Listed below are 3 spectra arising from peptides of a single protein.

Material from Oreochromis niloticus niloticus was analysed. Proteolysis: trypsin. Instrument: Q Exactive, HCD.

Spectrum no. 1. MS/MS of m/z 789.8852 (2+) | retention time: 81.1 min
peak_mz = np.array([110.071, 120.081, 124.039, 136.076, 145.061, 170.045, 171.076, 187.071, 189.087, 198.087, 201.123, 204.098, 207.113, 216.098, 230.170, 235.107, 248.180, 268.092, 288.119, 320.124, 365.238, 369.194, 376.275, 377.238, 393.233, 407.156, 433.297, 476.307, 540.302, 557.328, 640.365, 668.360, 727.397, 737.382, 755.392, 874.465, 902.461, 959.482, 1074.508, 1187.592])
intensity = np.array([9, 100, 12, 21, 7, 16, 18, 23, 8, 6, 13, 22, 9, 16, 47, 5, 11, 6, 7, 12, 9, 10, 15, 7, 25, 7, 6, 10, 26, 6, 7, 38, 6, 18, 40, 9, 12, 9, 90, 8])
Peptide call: (tmt)-YFQSFGDLSTNA (0.99)
Ion assignments: 120.081 -> immonium F; 1074.508 -> b7; 230.170 -> cleaved tag; 755.392 -> b4; 668.360 -> b3; 540.302 -> b2; 393.233 -> b1; 187.071 -> y2-NH3; 204.098 -> y2; 136.076 -> immonium Y; 737.382 -> b4-H2O; 171.076 -> internal ST-H2O; 216.098 -> internal QS; 201.123 -> internal LS; 320.124 -> internal FGD; 902.461 -> b5; 365.238 -> a1; 874.465 -> a5; 959.482 -> b6; 207.113 -> internal SF-CO; 1187.592 -> b8; 189.087 -> internal ST; 288.119 -> y3-NH3; 640.365 -> a3; 407.156 -> internal SFGD; 198.087 -> internal QS-H2O; 727.397 -> a4; 235.107 -> internal SF

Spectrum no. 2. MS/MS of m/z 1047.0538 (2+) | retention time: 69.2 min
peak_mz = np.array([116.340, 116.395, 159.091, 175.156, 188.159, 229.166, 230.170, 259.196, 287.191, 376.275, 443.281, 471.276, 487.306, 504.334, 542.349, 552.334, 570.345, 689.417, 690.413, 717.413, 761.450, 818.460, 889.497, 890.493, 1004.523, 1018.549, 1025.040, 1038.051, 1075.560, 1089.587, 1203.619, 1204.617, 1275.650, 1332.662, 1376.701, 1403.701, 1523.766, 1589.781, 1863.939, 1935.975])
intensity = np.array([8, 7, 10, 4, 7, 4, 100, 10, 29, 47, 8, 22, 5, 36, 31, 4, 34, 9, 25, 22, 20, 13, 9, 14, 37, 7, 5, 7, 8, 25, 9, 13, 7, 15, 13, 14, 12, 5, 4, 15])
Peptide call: (tmt)-GPSVFTADAQEAWQK(tmt) (0.99)
Ion assignments: 230.170 -> cleaved tag; 376.275 -> y1; 1004.523 -> b8; 504.334 -> y2; 570.345 -> b4; 542.349 -> a4; 287.191 -> b1; 690.413 -> y3; 1089.587 -> y7; 717.413 -> b5; 471.276 -> b3; 761.450 -> y4; 1332.662 -> b11; 890.493 -> y5; 1403.701 -> b12; 818.460 -> b6; 1204.617 -> y8; 1376.701 -> y10; 1523.766 -> y11; 159.091 -> immonium W; 259.196 -> a1; 1203.619 -> b10; 889.497 -> b7; 689.417 -> a5; 1075.560 -> b9; 443.281 -> a3; 1275.650 -> y9; 1038.051 -> parent-H2O(2+); 1018.549 -> y6; 487.306 -> y2-NH3; 1589.781 -> b13; 552.334 -> b4-H2O

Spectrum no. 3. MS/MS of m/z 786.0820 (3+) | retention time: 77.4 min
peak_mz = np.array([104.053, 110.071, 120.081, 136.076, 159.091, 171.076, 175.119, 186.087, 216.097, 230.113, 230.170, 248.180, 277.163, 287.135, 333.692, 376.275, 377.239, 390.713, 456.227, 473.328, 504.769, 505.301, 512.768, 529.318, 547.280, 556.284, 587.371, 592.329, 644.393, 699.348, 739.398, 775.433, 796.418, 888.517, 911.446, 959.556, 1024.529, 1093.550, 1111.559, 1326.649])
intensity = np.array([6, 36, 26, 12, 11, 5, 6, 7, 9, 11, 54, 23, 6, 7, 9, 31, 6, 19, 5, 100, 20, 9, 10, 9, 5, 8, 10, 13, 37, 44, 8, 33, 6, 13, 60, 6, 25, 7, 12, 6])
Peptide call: (tmt)-FQSFGDLSTNAAIMGNPK(tmt) (0.99)
Ion assignments: 473.328 -> y2; 911.446 -> b6; 230.170 -> cleaved tag; 644.393 -> y4; 775.433 -> y5; 376.275 -> y1; 120.081 -> immonium F; 1024.529 -> b7; 888.517 -> y6; 592.329 -> b3; 1111.559 -> b8; 587.371 -> y3; 216.097 -> internal QS; 505.301 -> b2; 739.398 -> b4; 186.087 -> internal NA; 287.135 -> internal TNA; 1093.550 -> b8-H2O; 104.053 -> immonium M; 796.418 -> b5; 377.239 -> b1; 1326.649 -> b10; 959.556 -> y7

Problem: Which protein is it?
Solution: Hemoglobin subunit epsilon 1 (HBE1, A0A669DNM1).

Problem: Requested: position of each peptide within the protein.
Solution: YFQSFGDLSTNA (42-53), FQSFGDLSTNAAIMGNPK (43-60), GPSVFTADAQEAWQK (120-134).

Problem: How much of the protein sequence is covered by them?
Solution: Of the 148 residues in the protein, the peptides cover 34, or 23%.